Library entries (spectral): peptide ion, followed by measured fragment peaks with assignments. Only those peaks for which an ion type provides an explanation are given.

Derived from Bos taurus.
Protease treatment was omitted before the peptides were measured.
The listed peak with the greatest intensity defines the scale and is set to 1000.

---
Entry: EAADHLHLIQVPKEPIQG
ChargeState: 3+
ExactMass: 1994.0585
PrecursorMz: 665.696
m_z: [1128.58,768.42,1227.65,1791.97,1000.52,1110.56,1209.63,869.42,1920.02,774.35,204.10,756.34,1581.83,1563.82,565.33,187.07,186.09,1660.87,995.55,1678.89,693.39,982.51,978.52,414.23]
rel: [1000,869,678,545,456,454,263,257,216,195,191,173,172,153,144,144,139,138,127,126,119,118,116,114]
annotation: ["b10","y7","b11","b16","b9","b10-H2O","b11-H2O","b8-H2O","b17","b7","y2","b7-H2O","b14","b14-H2O","int. PKEPI","y2-NH3","y2-H2O","b15-H2O","y9","b15","int. PKEPIQ","b9-H2O","y9-NH3","y4"]
Confidence in the match: 99%

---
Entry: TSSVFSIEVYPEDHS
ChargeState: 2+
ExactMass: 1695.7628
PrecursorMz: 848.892
m_z: [1322.58,1175.52,584.23,975.40,747.29,1088.49,846.36,258.11,357.18,957.39,375.19,1421.65,276.12,1304.57,347.19,504.24,189.09,243.11,566.22,522.25,591.27,1508.68,1070.47,358.13,421.21,1157.50,851.41,477.23,494.26,342.13,704.36]
rel: [1000,796,777,673,591,406,312,279,197,140,93,86,77,74,63,62,62,59,57,52,45,44,42,42,41,40,39,36,36,35,32]
annotation: ["y11","y10","y5","y8","y6","y9","y7","b3-H2O","b4-H2O","y8-H2O","b4","y12","b3","y11-H2O","a4","b5-H2O","b2","y2","y5-H2O","b5","b6-H2O","y13","y9-H2O","y3","int. SSVF","y10-H2O","b8","int. FSIE","a5","int. PED","b7-H2O"]
Confidence in the match: 99%

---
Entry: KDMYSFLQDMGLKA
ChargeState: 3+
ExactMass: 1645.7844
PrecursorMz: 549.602
m_z: [772.33,762.38,634.32,745.35,120.08,625.26,885.41,754.32,218.15,519.29,875.46,388.25,607.25,1128.50,304.09,744.37,538.23,101.07,136.08,244.09,857.42,244.13,331.23,417.18,1316.56,247.07,375.17,242.15,357.18,597.27]
rel: [1000,529,461,373,372,297,280,257,220,210,210,205,180,114,112,85,79,62,61,53,52,48,39,38,34,34,34,34,31,29]
annotation: ["b6","y7","y6","y7-NH3","imm. F","b5","b7","b6-H2O","y2","y5","y8","y4","b5-H2O","b9","int. DMG","y7-H2O","b4","imm. Q","imm. Y","int. QD","a7","b2","y3","int. DMGL","b11","int. DM","b3","int. LQ","int. LQD","a5"]
Confidence in the match: 99%

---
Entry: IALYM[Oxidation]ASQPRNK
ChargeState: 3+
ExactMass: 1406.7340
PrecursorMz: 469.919
m_z: [1110.53,947.47,1294.65,800.43,1223.61,1046.53,883.47,514.31,729.40,1230.65,1159.62,157.13,185.13,136.08,249.16,642.37,129.10,311.10,348.19,277.15,783.41,424.19,1093.51,382.14,495.23,930.45,497.28,712.37,219.08,1277.63,1205.61,298.21]
rel: [1000,733,656,652,623,561,420,414,376,343,342,338,280,214,132,121,71,68,57,56,56,46,46,44,40,35,34,34,31,28,23,19]
annotation: ["y9","y8","y11","y7","y10","y9-CH4SO","y8-CH4SO","y4","y6","y11-CH4SO","y10-CH4SO","a2","b2","imm. Y","int. LY-CO","y5","y1-H2O","int. YM[Oxidation]","int. ALY","int. LY","y7-NH3","int. LYM[Oxidation]","y9-NH3","int. YM[Oxidation]A","int. ALYM[Oxidation]","y8-NH3","y4-NH3","y6-NH3","int. M[Oxidation]A","y11-NH3","y10-H2O","b3"]
Confidence in the match: 99%

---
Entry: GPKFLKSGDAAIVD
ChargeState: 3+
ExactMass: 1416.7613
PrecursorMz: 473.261
m_z: [1072.57,1044.58,1185.66,134.04,1001.54,543.33,1054.57,930.50,233.11,671.42,983.53,430.24,283.18,973.55,116.03,815.47,127.09,155.08,912.49,260.09,515.33,226.15,1167.65]
rel: [1000,315,234,202,181,163,125,115,114,69,61,50,49,38,33,31,31,31,30,29,27,23,23]
annotation: ["b11","a11","b12","y1","b10","b5","b11-H2O","b9","y2","b6","b10-H2O","b4","b3","a10","y1-H2O","b8","a2","b2","b9-H2O","int. SGD","a5","int. PK","b12-H2O"]
Confidence in the match: 99%